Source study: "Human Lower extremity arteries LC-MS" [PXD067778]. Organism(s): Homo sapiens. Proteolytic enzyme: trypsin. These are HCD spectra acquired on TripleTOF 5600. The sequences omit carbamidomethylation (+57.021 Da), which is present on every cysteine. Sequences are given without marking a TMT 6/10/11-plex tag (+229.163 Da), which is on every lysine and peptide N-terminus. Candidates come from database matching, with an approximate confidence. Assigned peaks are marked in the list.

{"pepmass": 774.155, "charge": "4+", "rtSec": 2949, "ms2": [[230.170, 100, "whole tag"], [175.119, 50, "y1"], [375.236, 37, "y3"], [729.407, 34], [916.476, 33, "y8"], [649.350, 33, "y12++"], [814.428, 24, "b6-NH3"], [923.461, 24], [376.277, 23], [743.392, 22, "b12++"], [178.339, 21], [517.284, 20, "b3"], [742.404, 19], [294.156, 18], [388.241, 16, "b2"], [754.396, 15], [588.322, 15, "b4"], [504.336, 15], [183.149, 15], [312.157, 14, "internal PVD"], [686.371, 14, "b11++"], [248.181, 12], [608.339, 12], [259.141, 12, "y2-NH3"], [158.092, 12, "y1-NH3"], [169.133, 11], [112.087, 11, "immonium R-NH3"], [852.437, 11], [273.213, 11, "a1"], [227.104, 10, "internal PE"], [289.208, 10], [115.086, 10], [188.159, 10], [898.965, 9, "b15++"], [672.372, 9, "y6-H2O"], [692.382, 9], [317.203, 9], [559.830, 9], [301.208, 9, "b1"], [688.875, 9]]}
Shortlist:
1. ASEASRPIMAQNPVDAPGRPEVTDVTR (highly likely)
Modified residues: only the fixed ones
Molecular formula: C127[13C]4H218N39[15N]O44S
Intensity explained: 61%
Backbone bonds with an ion: 10 of 26
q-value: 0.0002
Protein match: Titin (TTN, Q8WZ42)
Position in protein: 29853-29879
Neutral mass: 3092.591 Da
Residues the ladder does not order: S5-Q11, P13-D15, A16-R19, P20-D24, V25-T26